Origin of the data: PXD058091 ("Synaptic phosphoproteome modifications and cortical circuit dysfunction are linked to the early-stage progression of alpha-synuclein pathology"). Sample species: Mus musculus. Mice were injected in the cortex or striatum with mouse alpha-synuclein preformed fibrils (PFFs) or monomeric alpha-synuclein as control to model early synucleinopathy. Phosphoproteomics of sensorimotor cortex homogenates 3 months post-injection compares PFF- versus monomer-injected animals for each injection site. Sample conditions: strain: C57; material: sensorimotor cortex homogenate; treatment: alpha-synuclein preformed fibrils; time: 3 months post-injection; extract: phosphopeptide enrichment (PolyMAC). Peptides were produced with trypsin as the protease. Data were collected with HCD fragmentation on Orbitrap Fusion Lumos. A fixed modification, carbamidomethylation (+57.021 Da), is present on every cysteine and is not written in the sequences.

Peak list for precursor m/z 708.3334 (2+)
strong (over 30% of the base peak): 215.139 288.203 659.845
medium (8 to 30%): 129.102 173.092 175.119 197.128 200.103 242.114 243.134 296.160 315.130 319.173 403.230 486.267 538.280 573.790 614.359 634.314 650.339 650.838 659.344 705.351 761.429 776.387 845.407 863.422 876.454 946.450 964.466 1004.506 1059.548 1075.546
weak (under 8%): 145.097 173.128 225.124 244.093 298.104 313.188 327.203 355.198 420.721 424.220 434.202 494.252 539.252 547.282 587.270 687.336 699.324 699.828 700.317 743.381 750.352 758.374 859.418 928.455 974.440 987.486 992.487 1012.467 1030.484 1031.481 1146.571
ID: EIAQDFKT(+79.97)DLR - 0.99
Molecular formula: C58H95N16O23P; Calculated monoisotopic mass: 1414.6494 Da; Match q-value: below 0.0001; Neutral mass: 1414.652 Da; Stretches of unproven order: E1-I2, A3-Q4, D5-T8
Labelled peaks: 288.203 y2 | 215.139 a2 | 659.845 prec-H3PO4 2+ iso1 | 876.454 y7-H3PO4 | 761.429 y6-H3PO4 | 1075.546 y9-H3PO4 | 659.344 prec-H3PO4 2+ | 175.119 y1 | 486.267 y4-H3PO4 | 538.280 y9-H3PO4 2+ | 243.134 b2 | 315.130 internal AQD | 403.230 y3 | 614.359 y5-H3PO4 | 296.160 b3-H2O | 200.103 internal AQ | 1031.481 b9-H3PO4 iso1 | 1030.484 b9-H3PO4 | 587.270 y9 2+ | 244.093 internal QD | 699.828 prec-H2O 2+ iso1 | 974.440 y7 | 225.124 b2-H2O | 699.324 prec-H2O 2+ | 424.220 b4-H2O | 313.188 internal IAQ